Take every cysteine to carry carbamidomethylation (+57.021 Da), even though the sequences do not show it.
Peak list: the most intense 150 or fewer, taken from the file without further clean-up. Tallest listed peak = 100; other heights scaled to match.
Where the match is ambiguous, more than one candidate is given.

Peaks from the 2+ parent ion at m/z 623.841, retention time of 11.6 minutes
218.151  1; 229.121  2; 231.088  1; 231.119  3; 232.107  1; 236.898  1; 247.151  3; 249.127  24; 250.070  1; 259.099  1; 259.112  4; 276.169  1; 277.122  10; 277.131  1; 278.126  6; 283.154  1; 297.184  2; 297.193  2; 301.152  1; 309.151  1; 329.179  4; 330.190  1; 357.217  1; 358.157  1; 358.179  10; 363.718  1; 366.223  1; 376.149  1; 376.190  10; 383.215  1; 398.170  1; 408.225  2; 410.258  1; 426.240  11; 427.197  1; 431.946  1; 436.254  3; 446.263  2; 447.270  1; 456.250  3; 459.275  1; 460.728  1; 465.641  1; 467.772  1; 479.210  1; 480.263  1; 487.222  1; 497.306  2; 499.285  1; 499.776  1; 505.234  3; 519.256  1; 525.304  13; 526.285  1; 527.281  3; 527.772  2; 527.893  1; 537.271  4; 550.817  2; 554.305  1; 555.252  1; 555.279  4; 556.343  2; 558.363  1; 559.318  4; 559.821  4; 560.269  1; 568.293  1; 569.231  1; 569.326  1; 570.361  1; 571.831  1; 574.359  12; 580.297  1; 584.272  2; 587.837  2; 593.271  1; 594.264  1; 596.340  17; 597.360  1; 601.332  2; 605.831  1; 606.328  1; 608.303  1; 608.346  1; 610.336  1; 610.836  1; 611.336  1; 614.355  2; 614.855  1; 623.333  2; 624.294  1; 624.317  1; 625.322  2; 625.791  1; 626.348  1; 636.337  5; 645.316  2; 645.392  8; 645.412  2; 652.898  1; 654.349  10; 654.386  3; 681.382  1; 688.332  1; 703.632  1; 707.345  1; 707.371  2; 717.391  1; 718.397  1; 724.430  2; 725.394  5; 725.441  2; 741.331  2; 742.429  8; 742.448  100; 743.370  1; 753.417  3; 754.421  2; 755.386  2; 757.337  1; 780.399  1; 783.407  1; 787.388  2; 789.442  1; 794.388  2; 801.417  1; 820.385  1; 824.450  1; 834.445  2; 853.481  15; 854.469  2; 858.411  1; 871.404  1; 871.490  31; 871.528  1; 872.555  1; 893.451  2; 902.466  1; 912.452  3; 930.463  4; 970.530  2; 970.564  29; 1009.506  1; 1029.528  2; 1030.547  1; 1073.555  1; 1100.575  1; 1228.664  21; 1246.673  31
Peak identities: 218.151 is y2 | 446.263 is y4 | 574.359 is y5 | 645.392 is y6 | 742.448 is y7 | 871.490 is y8 | 436.254 is y8²⁺ | 970.564 is y9 | 559.318 is y10²⁺ | 277.122 is b2 | 376.190 is b3 | 505.234 is b4 | 801.417 is b7 | 930.463 is b8 | 1029.528 is b9 | 1100.575 is b10 | 556.343 is y5-H2O | 724.430 is y7-H2O | 853.481 is y8-H2O | 854.469 is y8-NH3 | 259.112 is b2-H2O | 358.179 is b3-H2O | 487.222 is b4-H2O | 584.272 is b5-H2O | 783.407 is b7-H2O | 912.452 is b8-H2O | 249.127 is a2 | 902.466 is a8 | 1246.673 is parent | 229.121 is internal VE | 297.193 is internal PAK | 357.217 is internal KEV | 426.240 is internal EPAK | 525.304 is internal PAKEV | 596.340 is internal PAKEVA | 447.270 is y4 isotope | 559.821 is y10²⁺ isotope
Top candidate: EFVEPAKEVAK [firm, 99%]
PTMs: none
Chemical formula: C57H91N13O18
Explained intensity: 64%
Cleavages seen: 10 of 10
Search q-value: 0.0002

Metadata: Protease: trypsin. Measurements were performed with timsTOF Pro as the instrument.